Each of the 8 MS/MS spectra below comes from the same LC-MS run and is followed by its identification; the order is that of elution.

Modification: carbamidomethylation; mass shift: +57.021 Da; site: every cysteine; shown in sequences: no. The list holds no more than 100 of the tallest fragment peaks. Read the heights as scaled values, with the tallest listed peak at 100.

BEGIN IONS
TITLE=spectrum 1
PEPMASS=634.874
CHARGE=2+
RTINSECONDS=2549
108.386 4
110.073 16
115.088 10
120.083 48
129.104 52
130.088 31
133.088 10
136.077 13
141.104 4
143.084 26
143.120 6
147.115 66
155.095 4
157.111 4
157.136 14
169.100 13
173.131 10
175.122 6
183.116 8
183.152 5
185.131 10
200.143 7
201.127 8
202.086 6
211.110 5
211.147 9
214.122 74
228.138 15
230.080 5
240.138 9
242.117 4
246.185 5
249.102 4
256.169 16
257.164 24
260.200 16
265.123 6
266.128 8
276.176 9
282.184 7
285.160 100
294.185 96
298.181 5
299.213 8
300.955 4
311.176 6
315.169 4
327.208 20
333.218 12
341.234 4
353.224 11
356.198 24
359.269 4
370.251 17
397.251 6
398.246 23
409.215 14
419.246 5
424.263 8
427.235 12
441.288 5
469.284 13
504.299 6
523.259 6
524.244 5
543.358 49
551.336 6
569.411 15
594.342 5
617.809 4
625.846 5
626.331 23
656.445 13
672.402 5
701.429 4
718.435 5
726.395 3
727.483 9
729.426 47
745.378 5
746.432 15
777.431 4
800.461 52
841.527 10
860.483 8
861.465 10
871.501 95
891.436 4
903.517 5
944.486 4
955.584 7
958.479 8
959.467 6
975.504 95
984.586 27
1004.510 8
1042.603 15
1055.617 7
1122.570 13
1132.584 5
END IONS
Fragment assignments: 115.088 (a(2)), 129.104 (y(1)-18), 130.088 (y(1)-17), 143.084 (b(2)), 147.115 (y(1)), 157.136 (AI-28 internal), 173.131 (LS-28 internal), 183.116 (LS-18 internal), 183.152 (PL-28 internal), 185.131 (AI internal), 201.127 (LS internal), 211.147 (PL internal), 214.122 (b(3)), 246.185 (y(2)), 256.169 (AAI internal), 257.164 (a(4)), 285.160 (b(4)), 298.181 (PLS internal), 327.208 (AAAI internal), 333.218 (y(3)), 370.251 (a(5)), 397.251 (PLSV internal), 398.246 (b(5)), 441.288 (a(6)), 469.284 (b(6)), 543.358 (y(5)), 672.402 (y(6)), 726.395 (b(9)), 729.426 (y(7)), 800.461 (y(8)), 871.501 (y(9)), 984.586 (y(10)), 1055.617 (y(11))
ID: AAAAIAAGEPLSVK
Assignment confidence: almost certain
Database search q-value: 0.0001

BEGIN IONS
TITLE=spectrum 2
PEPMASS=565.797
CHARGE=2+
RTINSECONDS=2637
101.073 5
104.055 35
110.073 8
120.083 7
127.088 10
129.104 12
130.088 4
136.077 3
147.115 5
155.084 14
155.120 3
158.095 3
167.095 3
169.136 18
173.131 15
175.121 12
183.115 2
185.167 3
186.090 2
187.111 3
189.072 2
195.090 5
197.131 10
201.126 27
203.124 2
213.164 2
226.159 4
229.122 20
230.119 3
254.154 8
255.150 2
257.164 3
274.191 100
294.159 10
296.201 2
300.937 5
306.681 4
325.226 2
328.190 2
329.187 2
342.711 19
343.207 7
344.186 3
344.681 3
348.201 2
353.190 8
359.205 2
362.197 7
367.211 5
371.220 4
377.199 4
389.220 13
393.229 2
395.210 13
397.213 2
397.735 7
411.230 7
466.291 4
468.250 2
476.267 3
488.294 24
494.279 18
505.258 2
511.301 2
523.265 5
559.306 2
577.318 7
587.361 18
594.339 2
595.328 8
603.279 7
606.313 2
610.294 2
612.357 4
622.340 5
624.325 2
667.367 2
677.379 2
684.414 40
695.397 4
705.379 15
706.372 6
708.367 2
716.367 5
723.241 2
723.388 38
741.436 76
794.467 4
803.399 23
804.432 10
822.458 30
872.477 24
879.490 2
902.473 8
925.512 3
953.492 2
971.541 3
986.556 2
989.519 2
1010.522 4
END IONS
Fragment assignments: 158.095 (y(1)-17), 175.121 (y(1)), 201.126 (a(2)), 229.122 (b(2)), 255.150 (y(2)-17), 328.190 (b(3)), 359.205 (y(3)), 397.213 (b(4)-18), 603.279 (y(5)), 716.367 (y(6)), 803.399 (y(7)), 902.473 (y(8))
ID: DLVSLDESPR
Assignment confidence: highly likely
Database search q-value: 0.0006 | Protein match: Ethanolamine utilization protein EutQ (eutQ, A0A1D2KQP0)
Looks chimeric with: TVGHVTQVMGPVVDVR (3+, m/z 565.31): 274.191 (y(2)), 389.220 (y(3)), 395.210 (b(4)), 494.279 (b(5)), 587.361 (y(5)), 595.328 (b(6)), 684.414 (y(6)), 723.388 (b(7)), 741.436 (y(7)), 822.458 (b(8)), 872.477 (y(8)), 971.541 (y(9)), 1010.522 (b(10))

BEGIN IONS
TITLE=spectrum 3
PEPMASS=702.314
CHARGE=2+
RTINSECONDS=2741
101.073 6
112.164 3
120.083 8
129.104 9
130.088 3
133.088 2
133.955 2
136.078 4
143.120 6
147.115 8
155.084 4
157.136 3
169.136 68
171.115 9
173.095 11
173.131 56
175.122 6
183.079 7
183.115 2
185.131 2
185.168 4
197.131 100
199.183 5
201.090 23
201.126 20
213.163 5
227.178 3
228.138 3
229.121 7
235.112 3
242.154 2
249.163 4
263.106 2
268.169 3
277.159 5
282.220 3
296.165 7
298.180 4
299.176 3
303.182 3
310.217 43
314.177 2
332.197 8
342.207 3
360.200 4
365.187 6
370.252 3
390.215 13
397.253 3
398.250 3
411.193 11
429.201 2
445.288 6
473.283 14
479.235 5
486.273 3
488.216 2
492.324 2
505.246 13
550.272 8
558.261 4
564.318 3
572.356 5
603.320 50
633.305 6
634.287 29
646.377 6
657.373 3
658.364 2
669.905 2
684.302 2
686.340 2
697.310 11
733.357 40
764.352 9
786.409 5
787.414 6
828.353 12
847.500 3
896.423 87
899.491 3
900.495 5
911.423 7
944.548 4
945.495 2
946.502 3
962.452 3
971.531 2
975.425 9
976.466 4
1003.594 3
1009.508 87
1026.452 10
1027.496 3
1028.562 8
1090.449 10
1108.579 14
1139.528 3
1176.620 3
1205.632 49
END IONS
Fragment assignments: 101.073 (imm Q), 120.083 (imm F), 129.104 (y(1)-18), 130.088 (y(1)-17), 147.115 (y(1)), 173.095 (a(2)), 183.079 (b(2)-18), 201.090 (b(2)), 296.165 (b(3)-18), 314.177 (b(3)), 332.197 (y(3)), 411.193 (b(4)-18), 429.201 (b(4)), 479.235 (y(4)), 486.273 (y(5)-64), 488.216 (y(8)^2+), 550.272 (y(5)), 558.261 (b(5)-18), 697.310 (y(6)), 764.352 (y(7)-64), 828.353 (y(7)), 911.423 (y(8)-64), 975.425 (y(8)), 1026.452 (y(9)-64), 1090.449 (y(9))
ID: EALDFMM[Oxidation]AM[Oxidation]GQK
Assignment confidence: highly likely
Alternatives: EALDFM[Oxidation]MAM[Oxidation]GQK (less likely)
Positional isomers that this scan does not fully resolve.
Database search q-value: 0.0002

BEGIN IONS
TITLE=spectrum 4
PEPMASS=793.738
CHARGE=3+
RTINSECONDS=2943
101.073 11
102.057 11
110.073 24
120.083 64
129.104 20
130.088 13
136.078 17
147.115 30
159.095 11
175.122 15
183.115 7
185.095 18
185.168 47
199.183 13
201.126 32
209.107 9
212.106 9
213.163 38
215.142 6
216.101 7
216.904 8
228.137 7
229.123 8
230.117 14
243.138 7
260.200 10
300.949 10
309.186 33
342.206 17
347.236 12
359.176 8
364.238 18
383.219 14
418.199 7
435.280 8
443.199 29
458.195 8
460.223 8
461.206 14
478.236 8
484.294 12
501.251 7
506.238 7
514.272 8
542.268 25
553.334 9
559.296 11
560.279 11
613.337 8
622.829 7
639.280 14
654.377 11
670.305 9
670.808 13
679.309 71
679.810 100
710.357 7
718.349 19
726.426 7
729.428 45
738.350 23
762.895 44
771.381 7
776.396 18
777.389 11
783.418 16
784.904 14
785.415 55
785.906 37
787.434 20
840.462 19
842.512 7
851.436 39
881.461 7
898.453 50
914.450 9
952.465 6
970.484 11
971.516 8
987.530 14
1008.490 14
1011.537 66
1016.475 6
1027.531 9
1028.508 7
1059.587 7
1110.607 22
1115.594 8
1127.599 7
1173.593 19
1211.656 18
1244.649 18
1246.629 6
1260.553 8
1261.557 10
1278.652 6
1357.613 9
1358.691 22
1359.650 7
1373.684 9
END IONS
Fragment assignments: 101.073 (imm Q), 102.057 (imm E), 110.073 (imm H), 120.083 (imm F), 129.104 (y(1)-18), 130.088 (y(1)-17), 136.078 (imm Y), 147.115 (y(1)), 199.183 (a(2)), 260.200 (y(2)), 347.236 (y(3)), 364.238 (b(3)), 435.280 (b(4)), 484.294 (y(4)), 613.337 (y(5)), 622.829 (y(10)^2+), 718.349 (y(18)^3+), 726.426 (y(6)), 840.462 (y(7)), 970.484 (b(9)-18), 987.530 (y(8)), 1008.490 (y(17)^2+), 1115.594 (y(9)), 1244.649 (y(10)), 1373.684 (y(11)-18)
ID: LLHAYSESSFEQFNLEHSIK
Assignment confidence: almost certain
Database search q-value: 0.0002

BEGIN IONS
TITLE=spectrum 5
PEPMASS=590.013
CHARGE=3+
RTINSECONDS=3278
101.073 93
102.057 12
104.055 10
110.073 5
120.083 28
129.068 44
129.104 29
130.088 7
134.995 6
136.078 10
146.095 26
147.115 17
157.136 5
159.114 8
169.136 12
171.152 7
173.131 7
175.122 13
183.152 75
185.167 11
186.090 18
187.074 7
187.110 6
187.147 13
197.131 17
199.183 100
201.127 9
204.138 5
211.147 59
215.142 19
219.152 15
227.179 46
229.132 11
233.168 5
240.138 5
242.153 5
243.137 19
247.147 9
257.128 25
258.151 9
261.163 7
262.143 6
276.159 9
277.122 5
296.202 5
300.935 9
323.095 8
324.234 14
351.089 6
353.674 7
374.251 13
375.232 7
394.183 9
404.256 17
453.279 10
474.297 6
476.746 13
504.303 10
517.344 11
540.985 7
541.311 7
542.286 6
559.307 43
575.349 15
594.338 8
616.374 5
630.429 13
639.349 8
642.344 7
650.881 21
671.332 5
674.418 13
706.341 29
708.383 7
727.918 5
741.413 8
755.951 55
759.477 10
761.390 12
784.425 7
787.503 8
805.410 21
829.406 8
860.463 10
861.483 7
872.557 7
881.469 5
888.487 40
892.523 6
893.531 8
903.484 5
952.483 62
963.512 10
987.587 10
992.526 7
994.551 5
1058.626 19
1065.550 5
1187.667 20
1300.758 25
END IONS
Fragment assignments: 102.057 (imm E), 129.104 (y(1)-18), 130.088 (y(1)-17), 147.115 (y(1)), 169.136 (a(2)), 197.131 (b(2)), 262.143 (y(2)), 296.202 (b(3)), 375.232 (y(3)), 474.297 (y(4)), 575.349 (y(5)), 674.418 (y(6)), 727.918 (y(14)-18^2+), 787.503 (y(7))
ID: VPVPTGSLTELVTVLDK
Assignment confidence: highly likely
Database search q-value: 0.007
Looks chimeric with: AGQPIIEADLELIKEK (3+, m/z 589.67): 129.068 (b(2)), 257.128 (b(3)), 276.159 (y(2)), 404.256 (y(3)), 517.344 (y(4)), 630.429 (y(5)), 759.477 (y(6)), 872.557 (y(7)), 987.587 (y(8)), 1058.626 (y(9)), 1187.667 (y(10)), 1300.758 (y(11))

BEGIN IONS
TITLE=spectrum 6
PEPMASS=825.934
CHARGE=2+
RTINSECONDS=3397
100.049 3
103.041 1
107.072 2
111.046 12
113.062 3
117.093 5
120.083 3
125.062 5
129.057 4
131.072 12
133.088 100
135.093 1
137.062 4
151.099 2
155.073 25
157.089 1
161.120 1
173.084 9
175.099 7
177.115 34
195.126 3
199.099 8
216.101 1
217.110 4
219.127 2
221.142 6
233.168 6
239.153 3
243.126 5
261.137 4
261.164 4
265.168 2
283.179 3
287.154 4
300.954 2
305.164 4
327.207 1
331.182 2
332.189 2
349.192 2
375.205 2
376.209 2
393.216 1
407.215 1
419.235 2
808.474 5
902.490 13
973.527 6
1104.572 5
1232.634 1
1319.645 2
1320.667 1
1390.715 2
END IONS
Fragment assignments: 120.083 (imm F), 233.168 (a(2)), 261.164 (b(2)), 407.215 (y(3)), 419.235 (b(4)), 902.490 (y(8)), 973.527 (y(9)), 1104.572 (y(10)), 1232.634 (y(11)), 1390.715 (y(13))
ID: FIASQMAPAVLDTMR
Assignment confidence: highly likely
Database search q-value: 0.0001 | Protein match: DNA topoisomerase 1 (topA, A0A1D2KVS2)

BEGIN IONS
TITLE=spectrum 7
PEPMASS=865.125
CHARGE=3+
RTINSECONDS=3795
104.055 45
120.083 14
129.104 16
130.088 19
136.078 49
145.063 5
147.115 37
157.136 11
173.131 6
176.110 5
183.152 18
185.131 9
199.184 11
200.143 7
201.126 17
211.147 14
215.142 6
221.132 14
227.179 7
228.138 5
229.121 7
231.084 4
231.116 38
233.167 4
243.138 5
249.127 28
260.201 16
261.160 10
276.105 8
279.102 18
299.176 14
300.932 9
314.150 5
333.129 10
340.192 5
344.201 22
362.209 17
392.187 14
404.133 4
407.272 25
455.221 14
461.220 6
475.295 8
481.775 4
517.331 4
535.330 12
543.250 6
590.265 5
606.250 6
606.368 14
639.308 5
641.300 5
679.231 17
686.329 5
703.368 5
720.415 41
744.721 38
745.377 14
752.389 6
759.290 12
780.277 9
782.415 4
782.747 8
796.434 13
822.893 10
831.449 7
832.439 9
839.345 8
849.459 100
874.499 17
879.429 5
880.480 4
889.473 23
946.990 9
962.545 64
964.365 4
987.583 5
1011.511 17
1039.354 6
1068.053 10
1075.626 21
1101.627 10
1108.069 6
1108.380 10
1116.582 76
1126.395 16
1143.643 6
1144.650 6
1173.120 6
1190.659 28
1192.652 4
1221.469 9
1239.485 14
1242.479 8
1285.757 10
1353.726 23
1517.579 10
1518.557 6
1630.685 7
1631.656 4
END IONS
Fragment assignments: 120.083 (imm F), 129.104 (y(1)-18), 130.088 (y(1)-17), 136.078 (imm Y), 147.115 (y(1)), 221.132 (a(2)), 231.116 (b(2)-18), 249.127 (b(2)), 261.160 (y(2)), 340.192 (PLE internal), 344.201 (b(3)-18), 362.209 (b(3)), 455.221 (PLED internal), 475.295 (y(4)), 641.300 (PLEDW internal), 744.721 (y(18)^3+), 782.415 (y(19)^3+), 782.747 (y(19)^3+ iso1), 796.434 (y(13)^2+), 889.473 (y(14)^2+), 946.990 (y(15)^2+), 1011.511 (y(16)^2+), 1068.053 (y(17)^2+), 1108.069 (b(18)-17^2+), 1116.582 (b(18)^2+), 1173.120 (y(19)^2+)
ID: FTIPLEDWPTIREDYEIITNK
Assignment confidence: almost certain
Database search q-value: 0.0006

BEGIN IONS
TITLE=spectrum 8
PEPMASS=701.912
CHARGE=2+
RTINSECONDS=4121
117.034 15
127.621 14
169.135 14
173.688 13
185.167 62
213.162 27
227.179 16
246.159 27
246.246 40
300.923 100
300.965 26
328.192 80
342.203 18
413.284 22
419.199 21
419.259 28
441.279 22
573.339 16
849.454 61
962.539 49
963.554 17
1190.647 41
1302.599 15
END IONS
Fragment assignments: 185.167 (a(2)), 213.162 (b(2)), 227.179 (II internal), 246.159 (y(2)), 328.192 (b(3)), 342.203 (DII internal), 441.279 (b(4)), 573.339 (y(5)), 849.454 (y(7)), 962.539 (y(8)), 1190.647 (y(10))
ID: LVDIIFELVDAR
Assignment confidence: almost certain
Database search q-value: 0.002 | Protein match: Ribosome biogenesis GTPase A (ylqF, A0A1D2LWK7)

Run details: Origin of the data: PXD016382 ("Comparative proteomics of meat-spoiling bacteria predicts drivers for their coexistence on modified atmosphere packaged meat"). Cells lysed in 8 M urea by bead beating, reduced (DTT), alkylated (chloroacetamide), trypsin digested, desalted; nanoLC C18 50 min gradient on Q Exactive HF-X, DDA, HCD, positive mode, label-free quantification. Enzyme used for proteolysis: trypsin. The spectra come from Q Exactive HF-X, and fragmentation was by HCD.